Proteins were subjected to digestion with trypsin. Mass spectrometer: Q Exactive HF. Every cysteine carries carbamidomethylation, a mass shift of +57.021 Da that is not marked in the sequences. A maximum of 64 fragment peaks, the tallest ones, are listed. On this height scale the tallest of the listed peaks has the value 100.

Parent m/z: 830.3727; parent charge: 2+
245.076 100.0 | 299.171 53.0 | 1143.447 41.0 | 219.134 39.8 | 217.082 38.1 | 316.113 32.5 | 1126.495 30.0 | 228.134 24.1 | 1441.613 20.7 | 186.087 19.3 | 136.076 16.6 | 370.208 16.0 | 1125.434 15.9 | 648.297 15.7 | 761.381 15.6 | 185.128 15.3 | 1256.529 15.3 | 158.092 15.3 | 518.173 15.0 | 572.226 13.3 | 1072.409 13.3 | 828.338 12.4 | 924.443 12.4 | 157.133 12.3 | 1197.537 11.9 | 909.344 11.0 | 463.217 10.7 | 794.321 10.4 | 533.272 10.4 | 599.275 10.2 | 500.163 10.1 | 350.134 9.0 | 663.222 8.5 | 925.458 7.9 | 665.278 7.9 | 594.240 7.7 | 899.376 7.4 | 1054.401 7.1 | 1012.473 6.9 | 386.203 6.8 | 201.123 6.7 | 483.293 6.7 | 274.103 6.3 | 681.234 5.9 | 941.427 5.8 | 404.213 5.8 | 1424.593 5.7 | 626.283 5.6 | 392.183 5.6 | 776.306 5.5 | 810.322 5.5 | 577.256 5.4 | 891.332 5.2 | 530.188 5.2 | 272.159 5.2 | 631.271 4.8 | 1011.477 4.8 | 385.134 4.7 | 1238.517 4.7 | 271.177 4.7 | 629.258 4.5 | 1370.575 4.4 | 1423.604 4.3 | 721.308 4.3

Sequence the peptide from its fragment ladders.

The 2+ precursor at m/z 830.3727 corresponds to a neutral mass of 1658.731 Da.

With a proton (1.007) as the starting point, the b ladder from the N-terminus reads:
b2 245.076: +244.069 = possibly D + E, or M(+15.99) + P (order not shown)
b3 316.113: +71.037 = A
b5 518.173: +202.060 = possibly A + M, or D + S (order not shown)
b6 681.234: +163.061 = Y
b7 794.321: +113.087 = L/I
b8 909.344: +115.023 = D
b9 1072.409: +163.065 = Y
b10 1143.447: +71.038 = A
b11 1256.529: +113.082 = L/I
b12 1370.575: +114.046 = N
b13 1441.613: +71.038 = A
Gap from the last b ion to MH+ - H2O: 200.11 = possibly L/I + S, or T + V (order not shown)

These steps get as far as [244.069]A[202.060]YLDYALNA[200.11], leaving the gaps open. Each L may be isoleucine.

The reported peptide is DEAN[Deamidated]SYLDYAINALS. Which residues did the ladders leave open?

244.069 Da is DE, whose residues add up to 244.070.
202.060 Da is N[Deamidated]S, whose residues add up to 202.059.
200.11 Da is LS, whose residues add up to 200.116.
Calculated mass 1658.731 Da; observed 1658.731 Da.

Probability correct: 0.95
Annotated peaks: 245.076 b2, 299.171 internal AIN, 1143.447 b10, 219.134 y2, 217.082 a2, 316.113 b3, 228.134 internal IN, 1441.613 b13, 186.087 internal NA, 136.076 immonium Y, 370.208 internal AINA, 1125.434 b10-H2O, 185.128 internal AI, 1256.529 b11, 158.092 internal NA-CO, 518.173 b5, 1072.409 b9, 157.133 internal AI-CO, 909.344 b8, 463.217 internal LDYA, 794.321 b7, 500.163 b5-H2O, 350.134 internal DYA, 663.222 b6-H2O, 1054.401 b9-H2O, 386.203 y4-H2O, 201.123 y2-H2O, 274.103 internal AN[Deamidated]S, 681.234 b6, 404.213 y4, 1424.593 b13-NH3, 392.183 internal YLD, 776.306 b7-H2O, 891.332 b8-H2O, 272.159 y3-H2O, 1238.517 b11-H2O, 1370.575 b12, 1423.604 b13-H2O